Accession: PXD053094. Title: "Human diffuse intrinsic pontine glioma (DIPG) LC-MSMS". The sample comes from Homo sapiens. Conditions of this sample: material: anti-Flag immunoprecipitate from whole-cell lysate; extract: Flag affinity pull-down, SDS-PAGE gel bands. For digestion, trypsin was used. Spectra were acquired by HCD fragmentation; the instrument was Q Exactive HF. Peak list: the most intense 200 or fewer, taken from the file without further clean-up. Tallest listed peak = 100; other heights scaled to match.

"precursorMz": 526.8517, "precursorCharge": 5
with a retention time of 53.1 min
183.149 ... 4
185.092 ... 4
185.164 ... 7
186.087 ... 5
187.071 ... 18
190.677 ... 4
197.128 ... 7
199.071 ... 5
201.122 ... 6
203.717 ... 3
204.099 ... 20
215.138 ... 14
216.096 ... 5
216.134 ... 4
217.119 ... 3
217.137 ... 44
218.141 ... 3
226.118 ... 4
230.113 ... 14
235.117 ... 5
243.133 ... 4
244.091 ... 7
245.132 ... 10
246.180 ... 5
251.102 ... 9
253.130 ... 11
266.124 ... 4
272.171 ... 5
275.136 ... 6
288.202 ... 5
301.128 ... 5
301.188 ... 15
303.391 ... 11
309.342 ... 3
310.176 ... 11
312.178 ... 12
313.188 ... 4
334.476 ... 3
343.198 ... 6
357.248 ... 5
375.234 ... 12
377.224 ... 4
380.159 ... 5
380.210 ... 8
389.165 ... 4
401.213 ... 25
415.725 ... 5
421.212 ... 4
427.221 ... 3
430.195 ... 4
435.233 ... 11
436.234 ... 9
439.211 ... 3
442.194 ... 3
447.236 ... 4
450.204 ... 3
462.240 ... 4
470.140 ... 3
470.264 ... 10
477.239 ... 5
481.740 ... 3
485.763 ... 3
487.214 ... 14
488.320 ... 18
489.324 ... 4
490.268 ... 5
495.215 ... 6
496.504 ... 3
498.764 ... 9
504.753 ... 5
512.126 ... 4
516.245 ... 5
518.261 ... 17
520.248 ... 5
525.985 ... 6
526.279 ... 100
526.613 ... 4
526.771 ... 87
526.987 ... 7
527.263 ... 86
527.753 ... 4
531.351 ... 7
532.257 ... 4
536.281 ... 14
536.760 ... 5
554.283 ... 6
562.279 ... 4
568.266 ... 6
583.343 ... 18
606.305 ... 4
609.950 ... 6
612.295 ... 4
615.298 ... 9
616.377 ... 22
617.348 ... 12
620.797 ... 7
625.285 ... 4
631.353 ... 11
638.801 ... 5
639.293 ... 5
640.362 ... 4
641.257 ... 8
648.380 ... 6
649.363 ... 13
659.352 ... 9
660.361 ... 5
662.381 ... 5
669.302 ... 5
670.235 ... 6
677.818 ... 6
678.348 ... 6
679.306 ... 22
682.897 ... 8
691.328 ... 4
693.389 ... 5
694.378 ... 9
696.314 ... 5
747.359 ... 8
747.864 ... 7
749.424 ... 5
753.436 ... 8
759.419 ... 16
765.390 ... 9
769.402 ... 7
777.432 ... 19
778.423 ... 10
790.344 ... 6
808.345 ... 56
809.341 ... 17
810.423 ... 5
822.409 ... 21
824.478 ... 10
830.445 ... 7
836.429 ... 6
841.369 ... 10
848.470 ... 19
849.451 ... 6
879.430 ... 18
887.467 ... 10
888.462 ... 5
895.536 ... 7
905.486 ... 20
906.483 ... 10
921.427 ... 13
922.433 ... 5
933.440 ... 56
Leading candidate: (cam)-ADKDYHFKVDNDENEHQLSLR
Estimated confidence: 0.35
Competing matches: none of these [0.65]
Peaks accounted for: y5 616.377; y4 488.320; b4 487.214; y3 375.234; y15+++ 615.298; y8++ 498.764; y6 753.436; y10++ 620.797; b2 244.091; y11++ 677.818; y9-H2O++ 554.283; a2 216.096; b10++ 638.801; y11-NH3++ 669.302; y2 288.202; y4 isotope 489.324; y6++ 377.224